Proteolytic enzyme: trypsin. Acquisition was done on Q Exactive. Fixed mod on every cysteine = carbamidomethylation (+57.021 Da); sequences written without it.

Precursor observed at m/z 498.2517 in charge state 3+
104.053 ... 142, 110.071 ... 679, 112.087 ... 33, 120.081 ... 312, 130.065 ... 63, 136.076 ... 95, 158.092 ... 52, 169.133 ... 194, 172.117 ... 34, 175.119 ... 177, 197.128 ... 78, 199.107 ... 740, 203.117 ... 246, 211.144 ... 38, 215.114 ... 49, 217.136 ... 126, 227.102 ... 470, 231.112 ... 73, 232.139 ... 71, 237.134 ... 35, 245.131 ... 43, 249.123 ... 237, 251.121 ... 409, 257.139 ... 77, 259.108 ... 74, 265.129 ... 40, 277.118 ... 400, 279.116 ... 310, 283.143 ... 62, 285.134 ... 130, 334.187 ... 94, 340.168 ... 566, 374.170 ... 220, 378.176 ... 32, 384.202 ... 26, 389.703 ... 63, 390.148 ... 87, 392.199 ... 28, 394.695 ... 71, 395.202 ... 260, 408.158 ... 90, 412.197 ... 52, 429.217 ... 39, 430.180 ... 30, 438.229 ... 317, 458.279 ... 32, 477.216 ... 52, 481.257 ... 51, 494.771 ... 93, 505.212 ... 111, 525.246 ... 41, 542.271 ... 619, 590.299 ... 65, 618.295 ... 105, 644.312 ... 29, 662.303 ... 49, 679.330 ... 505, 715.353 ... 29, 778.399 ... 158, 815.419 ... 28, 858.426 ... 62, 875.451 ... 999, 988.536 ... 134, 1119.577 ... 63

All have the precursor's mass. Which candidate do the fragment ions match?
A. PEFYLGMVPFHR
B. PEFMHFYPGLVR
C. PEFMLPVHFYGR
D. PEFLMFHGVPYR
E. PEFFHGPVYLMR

Answer: C
The counts of b and y ions that match are 4 for A, 7 for B, 18 for C, 7 for D and 4 for E.

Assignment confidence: 99%
Fragment annotation: 175.119 y1, 232.139 y2, 395.202 y3, 542.271 y4, 679.330 y5, 340.168 y5 2+, 778.399 y6, 389.703 y6 2+, 875.451 y7, 438.229 y7 2+, 988.536 y8, 494.771 y8 2+, 1119.577 y9, 227.102 b2, 374.170 b3, 505.212 b4, 618.295 b5, 715.353 b6, 158.092 y1-NH3, 215.114 y2-NH3, 378.176 y3-NH3, 525.246 y4-NH3, 662.303 y5-NH3, 858.426 y7-NH3, 199.107 a2, 477.216 a4, 590.299 a5, 169.133 int PV-CO, 197.128 int PV, 211.144 int LP, 217.136 int ML-CO, 237.134 int VH, 245.131 int ML, 249.123 int EF-CO, 251.121 int FM-CO, 257.139 int HF-CO, 259.108 int EF-H2O, 277.118 int EF, 279.116 int FM, 285.134 int HF, 334.187 int PVH, 384.202 int VHF, 390.148 int EFM-H2O, 392.199 int FML, 408.158 int EFM, 481.257 int PVHF, 104.053 imm. M, 110.071 imm. H, 112.087 imm. R-NH3, 120.081 imm. F, 136.076 imm. Y